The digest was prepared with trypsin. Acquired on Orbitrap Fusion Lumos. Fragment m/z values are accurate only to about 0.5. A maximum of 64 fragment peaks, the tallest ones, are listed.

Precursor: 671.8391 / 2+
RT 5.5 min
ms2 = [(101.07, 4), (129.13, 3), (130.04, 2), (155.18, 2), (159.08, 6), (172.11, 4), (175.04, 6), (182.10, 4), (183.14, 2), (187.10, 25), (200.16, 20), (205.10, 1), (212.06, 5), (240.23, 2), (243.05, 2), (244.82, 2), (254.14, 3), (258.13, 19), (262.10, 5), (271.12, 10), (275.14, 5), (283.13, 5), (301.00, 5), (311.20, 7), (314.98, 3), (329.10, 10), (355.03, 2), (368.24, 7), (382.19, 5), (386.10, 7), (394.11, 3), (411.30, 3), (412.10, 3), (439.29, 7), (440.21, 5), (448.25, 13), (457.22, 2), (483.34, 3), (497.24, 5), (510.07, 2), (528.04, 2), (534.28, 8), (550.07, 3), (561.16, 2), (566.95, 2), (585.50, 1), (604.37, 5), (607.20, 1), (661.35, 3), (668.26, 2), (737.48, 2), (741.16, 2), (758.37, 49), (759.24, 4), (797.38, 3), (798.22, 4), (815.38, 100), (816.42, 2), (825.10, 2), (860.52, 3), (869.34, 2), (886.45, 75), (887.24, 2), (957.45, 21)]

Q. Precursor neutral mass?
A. 1341.664 Da, calculated as (m/z − 1.00728) × 2.

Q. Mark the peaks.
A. y6 at 758.37, y7 at 886.45, y8 at 957.45, b3 at 329.10, b4 at 386.10, b5 at 457.22, y1-H2O at 129.13, b3-H2O at 311.20, b4-H2O at 368.24, b5-H2O at 439.29, a1 at 101.07, b2 or y2-H2O at 258.13, b10++ or y10-H2O++ at 534.28, y6 iso1 at 759.24

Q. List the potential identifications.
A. QEAGAQQPTREK 0.95